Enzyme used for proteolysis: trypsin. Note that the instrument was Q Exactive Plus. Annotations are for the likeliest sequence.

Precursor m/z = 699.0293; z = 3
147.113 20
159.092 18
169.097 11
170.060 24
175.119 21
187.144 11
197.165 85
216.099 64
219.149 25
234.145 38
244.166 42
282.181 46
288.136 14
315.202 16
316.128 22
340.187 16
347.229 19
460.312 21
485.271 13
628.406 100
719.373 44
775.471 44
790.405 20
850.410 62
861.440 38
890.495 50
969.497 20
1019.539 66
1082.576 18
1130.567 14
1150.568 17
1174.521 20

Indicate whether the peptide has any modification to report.
No.

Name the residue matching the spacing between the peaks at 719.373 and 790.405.
A gap of 71.032 fits alanine (A), residue mass 71.037.

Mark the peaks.
y1 147.113; y2 234.145; y3 347.229; y4 460.312; y6 628.406; y7 775.471; y8 890.495; y9 1019.539; b4 485.271; b6 719.373; b7 790.405; b8 861.440; y10-17 1130.567; internal PA 169.097; internal SQ 216.099; internal PAL 282.181

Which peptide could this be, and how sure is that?
NKIESFAASQEDFPALLSK
Chance of being right: 0.99
Could also be: nothing close

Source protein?
FHF complex subunit HOOK-interacting protein 1B (Fhip1b, Q3U2I3), residues 809 to 827.

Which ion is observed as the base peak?
The signal at m/z 628.406 corresponds to y6, namely the last 6 residues (PALLSK), charge 1+.

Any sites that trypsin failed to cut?
Count: 1. Location: after K2.

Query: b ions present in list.
b4, b6, b7 and b8.